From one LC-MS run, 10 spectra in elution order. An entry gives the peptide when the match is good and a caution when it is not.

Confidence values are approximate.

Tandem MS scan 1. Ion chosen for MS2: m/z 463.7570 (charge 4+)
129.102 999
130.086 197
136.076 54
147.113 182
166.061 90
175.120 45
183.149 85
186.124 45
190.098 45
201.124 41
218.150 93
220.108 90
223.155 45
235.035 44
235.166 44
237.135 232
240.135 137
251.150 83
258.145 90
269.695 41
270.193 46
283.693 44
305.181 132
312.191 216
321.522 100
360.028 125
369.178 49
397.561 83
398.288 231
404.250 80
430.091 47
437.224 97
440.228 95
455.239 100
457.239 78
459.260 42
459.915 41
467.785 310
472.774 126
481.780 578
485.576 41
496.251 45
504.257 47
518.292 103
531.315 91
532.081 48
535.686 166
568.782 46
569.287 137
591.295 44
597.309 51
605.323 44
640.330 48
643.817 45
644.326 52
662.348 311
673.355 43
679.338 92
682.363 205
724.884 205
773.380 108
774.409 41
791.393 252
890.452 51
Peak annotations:
ion	m/z
y1-18	129.102
b9^2	481.780
y8	662.348
y9	791.393
HV internal	237.135
b3	398.288
b15^2	724.884
y1-17	130.086
y1	147.113
PAA internal	240.135
y3	305.181
b9-18^2	472.774
y9-18	773.380
y6	518.292
b9^3	321.522
y10-17^2	437.224
y2	218.150
y15^2	679.338
b10^2	531.315
VSA internal	258.145
b11^3	397.561
y4	404.250
y10	890.452
b2	270.193
y14^2	643.817
b5^2	283.693
y7	605.323
y16^3	485.576
y2-17	201.124
Candidates, best first:
1. RIKPAATSHVEGSGGVSAK (confidence 99%)
Modifications: none
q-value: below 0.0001

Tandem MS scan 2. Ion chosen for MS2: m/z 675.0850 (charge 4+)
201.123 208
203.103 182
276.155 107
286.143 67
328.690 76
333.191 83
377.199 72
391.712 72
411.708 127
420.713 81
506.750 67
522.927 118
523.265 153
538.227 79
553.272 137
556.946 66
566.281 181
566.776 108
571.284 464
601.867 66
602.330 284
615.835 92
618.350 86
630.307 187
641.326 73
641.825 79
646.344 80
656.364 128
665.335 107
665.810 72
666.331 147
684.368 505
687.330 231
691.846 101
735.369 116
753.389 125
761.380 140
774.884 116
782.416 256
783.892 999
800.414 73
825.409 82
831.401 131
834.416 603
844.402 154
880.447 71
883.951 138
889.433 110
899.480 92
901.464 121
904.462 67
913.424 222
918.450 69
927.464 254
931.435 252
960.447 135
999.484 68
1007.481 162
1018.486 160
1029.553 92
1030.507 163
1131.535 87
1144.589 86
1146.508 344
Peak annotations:
ion	m/z
y15^2	783.892
y16^2	834.416
b6	684.368
b5	571.284
y8-18	782.416
y18^2	927.464
b8	931.435
y7	687.330
b8-18	913.424
SI internal	201.123
y6	630.307
y3^2	203.103
b10^2	566.281
b9	1030.507
y19^2	1007.481
b7	844.402
y15^3 M+1	523.265
y17^2	883.951
b5-18	553.272
y9	901.464
y15^3	522.927
y14^2	735.369
y15-18^2	774.884
y2	276.155
y13^2	691.846
y10	1029.553
b10	1131.535
y11	1144.589
y16-18^2	825.409
y12^2 M+1	641.825
PSTHD internal	538.227
y12^2	641.326
y8	800.414
y8-18^2	391.712
y18-18^2	918.450
b5^2	286.143
b9-18^2	506.750
Candidates, best first:
1. TRPESIC[Carbamidomethyl]SVTPSTHDKTLGPGAEEK (confidence 99%)
Modifications: carbamidomethylation on C7
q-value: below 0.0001
Apparently also in the isolation window: TTGEENDPATWK (2+), giving y2 333.191, y5 602.330, y7 831.401, y8 960.447, y10 1146.508

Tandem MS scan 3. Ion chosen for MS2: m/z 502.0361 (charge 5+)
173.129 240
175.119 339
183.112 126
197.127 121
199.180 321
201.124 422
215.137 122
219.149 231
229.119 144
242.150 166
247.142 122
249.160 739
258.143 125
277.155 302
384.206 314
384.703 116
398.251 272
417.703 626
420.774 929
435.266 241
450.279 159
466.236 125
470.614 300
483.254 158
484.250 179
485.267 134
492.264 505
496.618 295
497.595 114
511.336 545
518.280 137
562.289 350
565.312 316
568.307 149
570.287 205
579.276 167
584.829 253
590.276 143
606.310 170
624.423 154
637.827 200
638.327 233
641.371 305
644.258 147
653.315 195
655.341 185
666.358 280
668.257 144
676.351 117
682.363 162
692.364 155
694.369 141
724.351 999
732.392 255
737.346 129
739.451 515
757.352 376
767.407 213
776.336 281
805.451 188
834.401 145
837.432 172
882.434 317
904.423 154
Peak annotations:
ion	m/z
y15^3	562.289
y5	655.341
y10-17^2	568.307
y15-17^2	834.401
y4	518.280
y2-18	258.143
Candidates, best first:
1. ADMEDLM[Oxidation]SSKDDVGKNVHELEK (confidence 40%)
2. ADM[Oxidation]EDLMSSKDDVGKNVHELEK (confidence 20%)
3. another sequence or form (confidence 40%)
The doubt is over which residue is modified.

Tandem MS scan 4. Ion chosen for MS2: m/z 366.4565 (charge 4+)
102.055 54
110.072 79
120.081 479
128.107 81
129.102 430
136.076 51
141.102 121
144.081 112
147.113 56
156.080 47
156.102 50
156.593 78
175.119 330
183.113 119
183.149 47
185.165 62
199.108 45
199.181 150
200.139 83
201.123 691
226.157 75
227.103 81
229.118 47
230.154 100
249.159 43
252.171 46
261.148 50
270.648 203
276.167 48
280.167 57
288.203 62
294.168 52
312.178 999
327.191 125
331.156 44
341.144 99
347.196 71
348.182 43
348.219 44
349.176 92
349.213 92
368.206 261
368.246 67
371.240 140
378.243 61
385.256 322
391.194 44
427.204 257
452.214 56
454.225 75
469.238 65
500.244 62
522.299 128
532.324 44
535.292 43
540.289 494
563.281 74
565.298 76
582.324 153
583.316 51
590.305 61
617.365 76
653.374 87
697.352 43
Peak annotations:
ion	m/z
y2	312.178
a2	201.123
y4	540.289
y1	175.119
y3	427.204
y4^2	270.648
y5^2	327.191
PEN internal	341.144
b6^2	349.176
y5	653.374
PE internal	227.103
Imm-H	110.072
y2^2	156.593
b5-18	565.298
KP internal	226.157
KPEN internal	469.238
Imm-E	102.055
y7^3	294.168
b5	583.316
b2	229.118
PE-28 internal	199.108
b6	697.352
Candidates, best first:
1. DLKPENLILDHR (confidence 98%)
Modifications: none
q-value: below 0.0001

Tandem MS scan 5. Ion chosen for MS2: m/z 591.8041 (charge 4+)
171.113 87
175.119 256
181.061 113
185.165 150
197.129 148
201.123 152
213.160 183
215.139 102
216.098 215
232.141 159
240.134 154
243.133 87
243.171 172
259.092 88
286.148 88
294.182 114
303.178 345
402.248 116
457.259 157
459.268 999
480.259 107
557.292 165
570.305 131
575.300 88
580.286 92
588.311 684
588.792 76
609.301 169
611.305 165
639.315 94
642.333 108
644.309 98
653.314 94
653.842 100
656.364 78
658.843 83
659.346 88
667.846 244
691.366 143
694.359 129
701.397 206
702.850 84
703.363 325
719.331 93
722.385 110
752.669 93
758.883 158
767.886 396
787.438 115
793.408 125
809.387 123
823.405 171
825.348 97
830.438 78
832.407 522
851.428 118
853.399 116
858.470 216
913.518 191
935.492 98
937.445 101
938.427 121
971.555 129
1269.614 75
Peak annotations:
ion	m/z
y5	459.268
y6	588.311
b15^2	832.407
b14^2	767.886
y3	303.178
b13^2	703.363
y1	175.119
b12^2	667.846
y7	701.397
b15-18^2	823.405
b11^2	611.305
y2	232.141
b14-18^2	758.883
b2-18	240.134
y6-18	570.305
b13-18^2	694.359
y4	402.248
EL-28 internal	215.139
b12-18^2 M+1	659.346
y3-17	286.148
EE internal	259.092
EL internal	243.133
VA internal	171.113
b12-18^2	658.843
y8	830.438
Candidates, best first:
1. EKHAAEVARDNLAEELEGVAGR (confidence 99%)
Modifications: none
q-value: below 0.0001

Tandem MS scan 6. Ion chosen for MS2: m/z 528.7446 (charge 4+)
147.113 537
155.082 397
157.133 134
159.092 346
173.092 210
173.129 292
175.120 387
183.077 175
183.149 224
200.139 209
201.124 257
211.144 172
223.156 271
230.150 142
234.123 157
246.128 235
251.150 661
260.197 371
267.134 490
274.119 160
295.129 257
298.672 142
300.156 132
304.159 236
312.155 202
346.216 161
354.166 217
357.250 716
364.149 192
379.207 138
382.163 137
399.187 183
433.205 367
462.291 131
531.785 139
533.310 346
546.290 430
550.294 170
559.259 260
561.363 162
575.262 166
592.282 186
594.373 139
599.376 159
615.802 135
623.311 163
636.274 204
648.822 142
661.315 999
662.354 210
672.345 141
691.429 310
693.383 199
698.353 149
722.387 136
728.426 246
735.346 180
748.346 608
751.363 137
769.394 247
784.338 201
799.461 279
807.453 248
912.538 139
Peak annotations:
ion	m/z
b2	251.150
y1	147.113
y2	260.197
Imm-W	159.092
y4	533.310
a2	223.156
y5	662.354
b3	379.207
Candidates, best first:
1. LHQFFRDM[Oxidation]DDEESWIK (confidence 90%)
Modifications: oxidation on M8
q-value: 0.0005
Apparently also in the isolation window: EADETKLAEEIPLK (3+), giving y3 357.250, y5 599.376, y7 799.461, y8 912.538

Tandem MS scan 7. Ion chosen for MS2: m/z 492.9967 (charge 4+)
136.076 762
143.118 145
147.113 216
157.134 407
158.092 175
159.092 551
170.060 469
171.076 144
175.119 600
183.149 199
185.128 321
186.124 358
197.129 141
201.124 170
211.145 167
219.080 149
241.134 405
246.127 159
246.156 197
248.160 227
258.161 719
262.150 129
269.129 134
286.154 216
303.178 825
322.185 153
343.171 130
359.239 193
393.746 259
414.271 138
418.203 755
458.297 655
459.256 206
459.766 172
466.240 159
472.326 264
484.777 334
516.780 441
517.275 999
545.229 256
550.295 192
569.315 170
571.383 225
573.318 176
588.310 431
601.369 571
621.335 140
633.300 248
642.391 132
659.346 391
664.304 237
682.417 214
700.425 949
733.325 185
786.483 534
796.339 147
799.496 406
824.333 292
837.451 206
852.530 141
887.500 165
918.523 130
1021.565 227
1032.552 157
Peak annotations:
ion	m/z
y1	175.119
y5	601.369
y7	786.483
y9^2	516.780
b7	824.333
y4	472.326
y7^2	393.746
b6	664.304
y2	246.156
y3	359.239
y10^2	573.318
y1-17	158.092
y9	1032.552
a7	796.339
b3	343.171
Candidates, best first:
1. ADRFSSC[Carbamidomethyl]IDMGKELLAR (confidence 99%)
Modifications: carbamidomethylation on C7
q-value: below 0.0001
Apparently also in the isolation window: LASTLVHLGEYQAAVDGAR (4+), giving b2 185.128, y3 303.178, y4 418.203, y5 517.275, y6 588.310, y7 659.346, b10 1021.565

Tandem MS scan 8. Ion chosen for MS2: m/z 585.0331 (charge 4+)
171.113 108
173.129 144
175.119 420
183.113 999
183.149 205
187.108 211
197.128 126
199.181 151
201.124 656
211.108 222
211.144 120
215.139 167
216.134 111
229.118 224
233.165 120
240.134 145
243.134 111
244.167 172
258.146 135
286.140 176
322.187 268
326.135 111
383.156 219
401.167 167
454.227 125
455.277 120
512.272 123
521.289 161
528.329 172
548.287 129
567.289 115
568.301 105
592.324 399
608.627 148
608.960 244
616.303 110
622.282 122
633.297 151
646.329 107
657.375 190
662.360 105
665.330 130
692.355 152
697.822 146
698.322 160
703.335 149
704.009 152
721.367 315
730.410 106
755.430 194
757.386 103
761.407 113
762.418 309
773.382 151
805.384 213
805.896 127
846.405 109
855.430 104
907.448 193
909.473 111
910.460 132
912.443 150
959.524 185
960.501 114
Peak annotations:
ion	m/z
a2	201.124
y1	175.119
y5	592.324
y6	721.367
y16^3 M+1	608.960
b2	229.118
b2-18	211.108
b4-18	383.156
y14^2	805.384
y7	907.448
DGL internal	286.140
y5-64	528.329
b4	401.167
y4	521.289
y12^2 M+1	698.322
y11^2	633.297
y14-64^2	773.382
y16^2	912.443
y16^3	608.627
y12^2	697.822
y18^3	665.330
y7^2	454.227
b3-18	326.135
y15-17^2	846.405
y17^3	646.329
Candidates, best first:
1. EVDGLDVSKEGTEAWEAAM[Oxidation]KR (confidence 99%)
Modifications: oxidation on M19
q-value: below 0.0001

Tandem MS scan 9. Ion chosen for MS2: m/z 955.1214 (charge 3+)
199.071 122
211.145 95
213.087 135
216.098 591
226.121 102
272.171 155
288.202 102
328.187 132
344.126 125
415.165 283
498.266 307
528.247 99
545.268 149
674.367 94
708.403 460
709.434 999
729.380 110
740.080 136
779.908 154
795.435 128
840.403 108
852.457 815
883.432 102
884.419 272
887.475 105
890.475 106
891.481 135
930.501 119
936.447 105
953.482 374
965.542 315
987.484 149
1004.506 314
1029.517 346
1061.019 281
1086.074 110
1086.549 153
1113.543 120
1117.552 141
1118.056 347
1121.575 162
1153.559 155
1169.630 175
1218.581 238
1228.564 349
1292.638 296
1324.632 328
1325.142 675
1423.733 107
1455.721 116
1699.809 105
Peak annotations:
ion	m/z
y6	709.434
y23^2 M+1	1325.142
b2	216.098
y10	1228.564
y19^2 M+1	1118.056
y23^2	1324.632
y23-64^2	1292.638
PDMA internal	415.165
y18^2	1061.019
y21^2	1218.581
y17^2	987.484
y19^2	1117.552
PDM internal	344.126
b2-17	199.071
y9	1113.543
y12	1455.721
y2	288.202
PDMAI internal	528.247
Candidates, best first:
1. SQPDMAIM[Oxidation]AVNSFVKDC[Carbamidomethyl]EDPNPLIR (confidence 90%)
Modifications: oxidation on M8 and carbamidomethylation on C17
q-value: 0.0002

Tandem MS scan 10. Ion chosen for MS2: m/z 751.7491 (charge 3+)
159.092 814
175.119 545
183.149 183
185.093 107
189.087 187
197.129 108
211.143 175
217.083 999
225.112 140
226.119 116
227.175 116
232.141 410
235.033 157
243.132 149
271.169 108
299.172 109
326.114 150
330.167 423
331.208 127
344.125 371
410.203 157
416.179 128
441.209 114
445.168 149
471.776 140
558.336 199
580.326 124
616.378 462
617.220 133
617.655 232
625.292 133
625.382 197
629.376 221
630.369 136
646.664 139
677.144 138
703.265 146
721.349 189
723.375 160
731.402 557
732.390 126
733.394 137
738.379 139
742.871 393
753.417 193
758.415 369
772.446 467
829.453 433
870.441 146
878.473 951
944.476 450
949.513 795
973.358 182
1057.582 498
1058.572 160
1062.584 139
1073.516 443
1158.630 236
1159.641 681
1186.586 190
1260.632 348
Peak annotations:
ion	m/z
y8	878.473
y9	949.513
y11	1159.641
y7	731.402
y1	175.119
y6	616.378
y10	1062.584
y11^2	580.326
b2	227.175
Candidates, best first:
1. LLKGPPPFEDPLAFDGLSLAR (confidence 90%)
Modifications: none
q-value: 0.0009
Apparently also in the isolation window: SEIPSPQSQLLEDAEANLVGR (3+), giving b2 217.083, y2 232.141, b3 330.167, y3 331.208, y5 558.336, y6 629.376, y7 758.415, y8 829.453, y9 944.476, y10 1073.516

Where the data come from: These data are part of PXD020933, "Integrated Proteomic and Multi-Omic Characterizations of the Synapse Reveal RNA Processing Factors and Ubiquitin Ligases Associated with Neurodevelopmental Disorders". The study's record names Homo sapiens and Mus musculus. The study maps the composition of the excitatory synapse by proteomics of postsynaptic density (PSD) preparations from human iPSC-derived induced neurons and third-trimester fetal human cortex. It also maps the interactors of the neurodevelopmental disorder proteins CUL3 and DDX3X by immunoprecipitation from adult mouse cortex, with IgG as control. Conditions of this sample: strain: hiPSC-derived induced neurons; material: induced neurons; time: 3 weeks; extract: postsynaptic density fraction. Enzyme used for proteolysis: trypsin. The fragmentation method was HCD, and the measurements were made on Q Exactive.